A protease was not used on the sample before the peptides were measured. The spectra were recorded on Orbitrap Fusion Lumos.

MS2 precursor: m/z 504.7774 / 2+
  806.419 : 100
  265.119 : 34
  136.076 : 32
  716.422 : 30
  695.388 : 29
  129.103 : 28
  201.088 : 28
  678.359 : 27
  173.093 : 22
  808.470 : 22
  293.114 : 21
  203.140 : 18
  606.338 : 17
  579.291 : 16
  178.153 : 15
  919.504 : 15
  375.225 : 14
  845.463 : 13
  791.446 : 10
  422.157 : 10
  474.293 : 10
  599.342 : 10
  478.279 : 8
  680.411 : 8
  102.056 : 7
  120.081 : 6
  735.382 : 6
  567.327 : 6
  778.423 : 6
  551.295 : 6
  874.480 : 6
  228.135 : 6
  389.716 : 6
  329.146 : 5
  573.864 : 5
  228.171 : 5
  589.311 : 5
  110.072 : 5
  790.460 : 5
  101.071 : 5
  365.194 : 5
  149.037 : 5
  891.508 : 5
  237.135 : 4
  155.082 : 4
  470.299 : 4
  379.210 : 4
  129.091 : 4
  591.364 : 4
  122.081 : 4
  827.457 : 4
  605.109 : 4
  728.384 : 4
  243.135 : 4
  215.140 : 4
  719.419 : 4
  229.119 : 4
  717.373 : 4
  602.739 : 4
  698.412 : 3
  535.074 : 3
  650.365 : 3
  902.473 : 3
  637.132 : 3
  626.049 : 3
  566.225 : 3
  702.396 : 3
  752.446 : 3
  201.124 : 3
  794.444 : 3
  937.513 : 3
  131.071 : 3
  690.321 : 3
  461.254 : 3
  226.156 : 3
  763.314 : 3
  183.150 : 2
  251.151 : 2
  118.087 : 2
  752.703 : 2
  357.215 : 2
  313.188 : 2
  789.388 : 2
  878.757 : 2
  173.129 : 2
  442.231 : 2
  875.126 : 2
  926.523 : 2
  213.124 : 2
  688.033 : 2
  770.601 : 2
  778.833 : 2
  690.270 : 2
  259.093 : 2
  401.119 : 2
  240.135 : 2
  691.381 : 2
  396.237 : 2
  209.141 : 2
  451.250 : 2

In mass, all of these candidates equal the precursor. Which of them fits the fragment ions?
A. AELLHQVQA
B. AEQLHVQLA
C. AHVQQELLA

B, AEQLHVQLA. Ion matches (b and y): 6 for A, 12 for B and 4 for C.

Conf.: 0.99
Fragment matches:
806.419: b7
201.088: b2
678.359: b6
173.093: a2
808.470: y7
203.140: y2
579.291: b5
919.504: b8
791.446: y7-NH3
478.279: int. QLHV
680.411: y6
102.056: E immonium
567.327: y5
778.423: a7
551.295: a5
329.146: b3
110.072: H immonium
101.071: Q immonium
365.194: int. HVQ
891.508: a8
379.210: int. QLH
650.365: a6
902.473: b8-NH3
937.513: y8
313.188: y3-H2O
789.388: b7-NH3
442.231: b4
451.250: b8-H2O++